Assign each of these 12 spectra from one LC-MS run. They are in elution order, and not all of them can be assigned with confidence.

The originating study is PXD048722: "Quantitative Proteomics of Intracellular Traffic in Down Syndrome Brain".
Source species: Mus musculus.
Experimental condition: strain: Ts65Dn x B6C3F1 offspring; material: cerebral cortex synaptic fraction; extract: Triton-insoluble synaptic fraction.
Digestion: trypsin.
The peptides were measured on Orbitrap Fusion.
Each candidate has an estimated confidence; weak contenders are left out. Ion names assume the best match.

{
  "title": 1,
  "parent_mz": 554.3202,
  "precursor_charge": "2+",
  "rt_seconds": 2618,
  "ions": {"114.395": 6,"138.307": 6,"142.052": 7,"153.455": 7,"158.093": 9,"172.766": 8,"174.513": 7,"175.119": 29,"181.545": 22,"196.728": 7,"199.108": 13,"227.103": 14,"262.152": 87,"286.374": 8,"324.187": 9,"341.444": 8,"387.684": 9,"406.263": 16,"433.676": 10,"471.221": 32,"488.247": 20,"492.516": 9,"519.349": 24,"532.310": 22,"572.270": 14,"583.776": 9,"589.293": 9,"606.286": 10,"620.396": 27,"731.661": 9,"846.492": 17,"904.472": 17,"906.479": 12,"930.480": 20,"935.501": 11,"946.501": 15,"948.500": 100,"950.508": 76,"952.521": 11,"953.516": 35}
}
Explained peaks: y1-NH3+ (158.093), y1+ (175.119), y2+ (262.152), b1+ (406.263), y4-NH3+ (471.221), y4+ (488.247), b2+ (519.349), y5-NH3+ (572.270), y5+ (589.293), b3+ (620.396), b5+ (846.492)
Best candidate: (+304.21)-TITPESR (confident, 98%)
Modified residues: a TMTpro tag on the N-terminus | Protein match: Protein piccolo (Pclo, Q9QYX7) | Precursor neutral mass: 1106.626 Da

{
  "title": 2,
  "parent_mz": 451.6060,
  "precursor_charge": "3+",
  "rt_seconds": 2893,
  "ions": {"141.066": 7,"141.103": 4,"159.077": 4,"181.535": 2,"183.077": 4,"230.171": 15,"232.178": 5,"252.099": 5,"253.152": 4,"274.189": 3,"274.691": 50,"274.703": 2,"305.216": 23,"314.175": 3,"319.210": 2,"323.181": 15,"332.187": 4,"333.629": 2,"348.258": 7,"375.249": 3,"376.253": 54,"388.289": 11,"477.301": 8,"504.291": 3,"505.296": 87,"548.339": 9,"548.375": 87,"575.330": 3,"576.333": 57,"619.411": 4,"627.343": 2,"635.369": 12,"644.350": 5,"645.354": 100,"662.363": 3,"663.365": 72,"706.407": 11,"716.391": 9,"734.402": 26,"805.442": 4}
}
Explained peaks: int AS-H2O (141.066), int AS (159.077), y2++ (274.691), whole tag (305.216), a1+ (348.258), b1+ (376.253), a2+ (477.301), b2+ (505.296), a3+ (548.339), y2+ (548.375), b3+ (576.333), y3+ (619.411), a5+ (706.407), b5-H2O+ (716.391), b5+ (734.402), b6+ (805.442)
Best candidate: (+304.21)-AEAASAPK(+304.21) (likely, 65%); or (+304.21)-AEAAASPK(+304.21) (unlikely, 5%); or other (unlikely, 30%)
Two adjacent residues could be the other way round.
Precursor neutral mass: 1351.796 Da

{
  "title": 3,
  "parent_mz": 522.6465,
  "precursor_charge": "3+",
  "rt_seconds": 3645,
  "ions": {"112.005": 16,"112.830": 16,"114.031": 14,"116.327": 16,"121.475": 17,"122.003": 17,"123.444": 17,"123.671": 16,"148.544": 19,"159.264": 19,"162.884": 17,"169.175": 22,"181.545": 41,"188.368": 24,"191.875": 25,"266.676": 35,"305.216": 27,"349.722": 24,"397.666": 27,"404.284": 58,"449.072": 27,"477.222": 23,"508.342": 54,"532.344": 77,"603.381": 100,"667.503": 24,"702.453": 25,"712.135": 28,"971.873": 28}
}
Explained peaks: whole tag (305.216), b1+ (404.284), y2+ (508.342), b2+ (532.344), b3+ (603.381), b4+ (702.453)
Best candidate: (+304.21)-VQAVNNQGK(+304.21) (confident, 99%)
Modified residues: a TMTpro tag on the N-terminus and a TMTpro tag on K9 | Protein match: Neural cell adhesion molecule L1 (L1cam, P11627) | Precursor neutral mass: 1564.918 Da

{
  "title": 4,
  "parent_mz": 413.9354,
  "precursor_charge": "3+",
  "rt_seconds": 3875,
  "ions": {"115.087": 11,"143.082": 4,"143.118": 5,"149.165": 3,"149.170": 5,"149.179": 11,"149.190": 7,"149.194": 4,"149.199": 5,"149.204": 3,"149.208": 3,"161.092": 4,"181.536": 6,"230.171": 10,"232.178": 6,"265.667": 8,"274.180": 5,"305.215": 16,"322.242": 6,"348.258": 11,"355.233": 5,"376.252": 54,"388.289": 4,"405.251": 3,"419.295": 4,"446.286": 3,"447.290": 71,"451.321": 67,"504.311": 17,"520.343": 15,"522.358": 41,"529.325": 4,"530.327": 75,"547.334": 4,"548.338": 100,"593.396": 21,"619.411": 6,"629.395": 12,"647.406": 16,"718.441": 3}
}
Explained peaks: int AA-CO (115.087), int AA (143.082), whole tag (305.215), a1+ (348.258), b1+ (376.252), a2+ (419.295), b2+ (447.290), y1+ (451.321), a3+ (520.343), y2+ (522.358), b3-H2O+ (530.327), b3+ (548.338), y3+ (593.396), a4+ (619.411), b4-H2O+ (629.395), b4+ (647.406), b5+ (718.441)
Best candidate: (+304.21)-AATVAAK(+304.21) (confident, 98%)
Modified residues: a TMTpro tag on the N-terminus and a TMTpro tag on K7 | Protein match: Microtubule-associated protein 1S (Map1s, Q8C052) | Precursor neutral mass: 1238.784 Da

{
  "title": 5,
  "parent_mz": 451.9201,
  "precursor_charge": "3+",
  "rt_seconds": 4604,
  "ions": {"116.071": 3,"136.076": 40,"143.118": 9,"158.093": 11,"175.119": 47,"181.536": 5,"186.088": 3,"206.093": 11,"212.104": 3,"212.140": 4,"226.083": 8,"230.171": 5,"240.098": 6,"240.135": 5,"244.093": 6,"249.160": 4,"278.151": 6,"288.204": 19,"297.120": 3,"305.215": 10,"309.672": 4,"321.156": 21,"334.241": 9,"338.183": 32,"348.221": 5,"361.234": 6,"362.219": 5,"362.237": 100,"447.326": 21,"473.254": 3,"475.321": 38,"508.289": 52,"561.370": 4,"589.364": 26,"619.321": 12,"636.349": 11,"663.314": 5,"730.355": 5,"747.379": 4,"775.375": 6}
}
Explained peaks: imm. Y (136.076), y1-NH3+ (158.093), y1+ (175.119), int QG (186.088), int NE-H2O (226.083), int NE (244.093), whole tag (305.215), y2-NH3+ (321.156), a1+ (334.241), y2+ (338.183), b1+ (362.237), a2+ (447.326), b2+ (475.321), y4+ (508.289), a3+ (561.370), b3+ (589.364), y5-NH3+ (619.321), y5+ (636.349), y6-H2O+ (747.379)
Best candidate: (+304.21)-GINEQGLYR (confident, 99%)
Modified residues: a TMTpro tag on the N-terminus | Protein match: Rho GTPase-activating protein 26 (Arhgap26, Q6ZQ82) | Precursor neutral mass: 1352.738 Da

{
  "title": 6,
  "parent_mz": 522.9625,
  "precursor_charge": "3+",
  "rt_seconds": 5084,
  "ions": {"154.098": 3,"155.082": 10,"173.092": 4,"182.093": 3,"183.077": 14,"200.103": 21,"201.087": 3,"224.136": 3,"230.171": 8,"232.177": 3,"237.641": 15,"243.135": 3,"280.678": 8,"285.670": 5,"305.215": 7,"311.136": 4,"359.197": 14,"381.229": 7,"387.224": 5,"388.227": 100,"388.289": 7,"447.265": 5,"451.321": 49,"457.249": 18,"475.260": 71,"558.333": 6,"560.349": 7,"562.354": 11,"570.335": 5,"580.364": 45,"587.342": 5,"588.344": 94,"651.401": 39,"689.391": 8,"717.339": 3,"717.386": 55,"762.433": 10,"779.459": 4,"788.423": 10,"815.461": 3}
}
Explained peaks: b3++ (285.670), b4++ (359.197), y1+ (451.321), b3+ (570.335), b4+ (717.386), b5+ (788.423)
Best candidate: (+304.21)-GHAFAQCPK(+304.21) (possible, 40%); or (+304.21)-TGGHTGTAEK(+304.21) (unlikely, 10%); or other (possible, 50%)
More than one sequence is compatible with the scan.
Precursor neutral mass: 1565.866 Da

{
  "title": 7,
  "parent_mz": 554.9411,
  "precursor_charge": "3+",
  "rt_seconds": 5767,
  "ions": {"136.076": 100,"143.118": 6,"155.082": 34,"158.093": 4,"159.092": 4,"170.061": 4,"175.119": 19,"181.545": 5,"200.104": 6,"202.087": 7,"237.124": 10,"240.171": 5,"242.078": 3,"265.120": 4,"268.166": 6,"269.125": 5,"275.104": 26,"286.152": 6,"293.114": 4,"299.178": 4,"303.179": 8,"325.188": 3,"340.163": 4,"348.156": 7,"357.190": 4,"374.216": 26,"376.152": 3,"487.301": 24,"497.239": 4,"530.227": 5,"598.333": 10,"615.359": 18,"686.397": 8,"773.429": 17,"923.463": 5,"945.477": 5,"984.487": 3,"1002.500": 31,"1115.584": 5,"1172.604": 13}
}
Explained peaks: imm. Y (136.076), int PG (155.082), y1-NH3+ (158.093), y1+ (175.119), int AQ (200.104), a2+ (265.120), int PGI (268.166), b2-H2O+ (275.104), y2-NH3+ (286.152), b2+ (293.114), y2+ (303.179), int PGIG (325.188), y3-NH3+ (357.190), y3+ (374.216), b3-H2O+ (376.152), y4+ (487.301), int PGIGGD (497.239), b5-H2O+ (530.227), y5-NH3+ (598.333), y5+ (615.359), y6+ (686.397), y7+ (773.429), y9+ (945.477), y10-H2O+ (984.487), y10+ (1002.500), y11+ (1115.584), y12+ (1172.604)
Best candidate: (+42.01)-SYTPGIGGDSAQLAQR (confident, 99%)
Modified residues: acetylation on the N-terminus | Protein match: Syntaxin-7 (Stx7, O70439) | Precursor neutral mass: 1661.801 Da

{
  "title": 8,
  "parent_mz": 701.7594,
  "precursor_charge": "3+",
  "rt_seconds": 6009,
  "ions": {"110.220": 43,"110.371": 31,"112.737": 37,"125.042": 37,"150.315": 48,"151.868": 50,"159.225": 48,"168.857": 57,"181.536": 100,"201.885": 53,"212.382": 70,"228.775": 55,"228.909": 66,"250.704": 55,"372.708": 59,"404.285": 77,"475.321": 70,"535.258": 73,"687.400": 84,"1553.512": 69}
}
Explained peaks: b1+ (404.285), b2+ (475.321), b4+ (687.400)
Best candidate: (+304.21)-VAPDEK(+304.21)YVAAK(+304.21) (probable, 90%)
Modified residues: a TMTpro tag on the N-terminus, a TMTpro tag on K6 and a TMTpro tag on K11 | Protein match: Prolyl endopeptidase-like (Prepl, Q8C167) | Precursor neutral mass: 2102.256 Da

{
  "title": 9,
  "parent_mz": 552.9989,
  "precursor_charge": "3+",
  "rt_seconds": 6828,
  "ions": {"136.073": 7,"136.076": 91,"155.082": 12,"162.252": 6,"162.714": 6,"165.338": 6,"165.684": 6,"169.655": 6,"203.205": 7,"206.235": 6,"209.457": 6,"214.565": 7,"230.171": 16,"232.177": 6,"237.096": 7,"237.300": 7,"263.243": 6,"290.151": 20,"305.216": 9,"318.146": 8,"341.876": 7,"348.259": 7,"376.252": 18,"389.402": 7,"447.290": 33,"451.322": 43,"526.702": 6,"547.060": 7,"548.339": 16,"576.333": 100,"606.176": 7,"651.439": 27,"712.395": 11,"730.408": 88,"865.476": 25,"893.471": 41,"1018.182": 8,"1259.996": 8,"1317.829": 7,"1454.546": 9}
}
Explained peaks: imm. Y (136.076), int PG (155.082), whole tag (305.216), int PGY (318.146), a1+ (348.259), b1+ (376.252), b2+ (447.290), y1+ (451.322), a3+ (548.339), b3+ (576.333), y3+ (651.439), b5-H2O+ (712.395), b5+ (730.408), a6+ (865.476), b6+ (893.471)
Best candidate: (+304.21)-AAEPGYLVTK(+304.21) (confident, 99%)
Modified residues: a TMTpro tag on the N-terminus and a TMTpro tag on K10 | Precursor neutral mass: 1655.975 Da

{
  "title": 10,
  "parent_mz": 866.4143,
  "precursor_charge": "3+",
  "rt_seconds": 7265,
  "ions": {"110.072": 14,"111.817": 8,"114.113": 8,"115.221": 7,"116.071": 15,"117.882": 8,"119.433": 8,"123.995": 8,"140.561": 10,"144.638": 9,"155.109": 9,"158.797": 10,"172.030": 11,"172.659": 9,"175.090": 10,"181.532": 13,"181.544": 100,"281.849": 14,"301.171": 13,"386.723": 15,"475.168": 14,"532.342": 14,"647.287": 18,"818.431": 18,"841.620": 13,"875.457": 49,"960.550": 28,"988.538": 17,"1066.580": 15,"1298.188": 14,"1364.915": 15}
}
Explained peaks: imm. H (110.072), y1+ (116.071), int DTEE (475.168), b2+ (532.342), b5+ (818.431), b6+ (875.457), a7+ (960.550), b7+ (988.538)
Best candidate: (+304.21)-LNDNGGLPPVSVDTEESHDSNP (possible, 60%); or other (possible, 40%)
Precursor neutral mass: 2596.221 Da

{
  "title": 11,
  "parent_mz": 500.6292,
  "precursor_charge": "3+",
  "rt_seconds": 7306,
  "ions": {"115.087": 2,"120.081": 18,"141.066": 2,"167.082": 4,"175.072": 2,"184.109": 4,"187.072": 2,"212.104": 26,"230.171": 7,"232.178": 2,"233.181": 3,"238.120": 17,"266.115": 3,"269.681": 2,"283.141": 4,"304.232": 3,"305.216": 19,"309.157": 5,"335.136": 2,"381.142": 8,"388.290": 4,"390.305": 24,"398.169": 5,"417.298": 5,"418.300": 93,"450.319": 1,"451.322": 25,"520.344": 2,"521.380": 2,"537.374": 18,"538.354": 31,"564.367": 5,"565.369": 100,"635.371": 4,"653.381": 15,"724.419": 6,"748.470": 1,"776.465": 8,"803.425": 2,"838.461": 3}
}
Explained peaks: imm. F (120.081), int PN-CO (184.109), int AD (187.072), int PN (212.104), y2++ (269.681), int PNA (283.141), whole tag (305.216), a1+ (390.305), int PNAD (398.169), b1+ (418.300), y1+ (451.322), y2-H2O+ (520.344), a2+ (537.374), y2+ (538.354), b2+ (565.369), y3-H2O+ (635.371), y3+ (653.381), y4+ (724.419), a4+ (748.470), b4+ (776.465), y5+ (838.461)
Best candidate: (+304.21)-LFPNADSK(+304.21) (confident, 99%)
Modified residues: a TMTpro tag on the N-terminus and a TMTpro tag on K8 | Protein match: Mitogen-activated protein kinase 1 (Mapk1, P63085) | Precursor neutral mass: 1498.866 Da

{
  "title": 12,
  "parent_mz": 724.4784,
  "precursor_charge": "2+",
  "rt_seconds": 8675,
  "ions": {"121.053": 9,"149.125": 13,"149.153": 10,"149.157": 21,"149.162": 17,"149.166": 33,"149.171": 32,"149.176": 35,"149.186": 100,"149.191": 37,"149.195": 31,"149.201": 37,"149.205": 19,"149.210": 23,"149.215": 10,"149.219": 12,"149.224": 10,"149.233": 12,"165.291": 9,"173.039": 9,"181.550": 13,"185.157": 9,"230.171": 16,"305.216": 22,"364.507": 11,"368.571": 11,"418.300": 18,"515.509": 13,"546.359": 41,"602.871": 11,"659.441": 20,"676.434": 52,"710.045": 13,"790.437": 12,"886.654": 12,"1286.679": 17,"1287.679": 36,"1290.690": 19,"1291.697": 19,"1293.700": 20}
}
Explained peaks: whole tag (305.216), b1+ (418.300), b2+ (546.359), b3+ (659.441), y4+ (676.434)
Best candidate: (+304.21)-LQIIPGAK(+304.21) (confident, 98%)
Modified residues: a TMTpro tag on the N-terminus and a TMTpro tag on K8 | Protein match: DmX-like protein 1 (Dmxl1, Q6PNC0) | Precursor neutral mass: 1446.942 Da